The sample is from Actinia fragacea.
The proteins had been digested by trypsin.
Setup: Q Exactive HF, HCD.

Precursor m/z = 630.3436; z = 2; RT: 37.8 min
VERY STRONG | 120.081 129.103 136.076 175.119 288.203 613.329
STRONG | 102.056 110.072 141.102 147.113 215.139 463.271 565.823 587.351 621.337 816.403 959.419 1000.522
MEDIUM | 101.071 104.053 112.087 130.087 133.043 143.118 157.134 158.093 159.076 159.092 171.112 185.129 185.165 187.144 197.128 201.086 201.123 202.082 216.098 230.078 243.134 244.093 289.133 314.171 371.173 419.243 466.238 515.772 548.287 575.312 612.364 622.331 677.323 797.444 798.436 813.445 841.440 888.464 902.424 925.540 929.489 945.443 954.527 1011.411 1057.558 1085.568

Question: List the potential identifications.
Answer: {"ELAIREELMR": "confident, 99%"}

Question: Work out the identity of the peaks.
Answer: a1 102.056, Imm-M 104.053, Imm-R-17 112.087, y1-17 158.093, y1 175.119, a2 215.139, b2 243.134, y2-17 289.133, b3 314.171, y3 419.243, y4 548.287, y9^2 565.823, p-18^2 621.337, y5 677.323, a7 813.445, y6-17 816.403, b7 841.440, y7-17 929.489, b8 954.527, y8-17 1000.522, b9 1085.568

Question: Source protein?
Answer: Spectrin beta chain (LOC116290061, A0A6P8HCV3, Actinia tenebrosa), residues 444 to 453.

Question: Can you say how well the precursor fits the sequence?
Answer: The error is +1.8 ppm relative to the theoretical m/z of 630.3425.

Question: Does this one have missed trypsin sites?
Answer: Count: 1. Location: after R5.

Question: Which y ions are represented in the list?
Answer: y1, y3, y4, y5 and y9.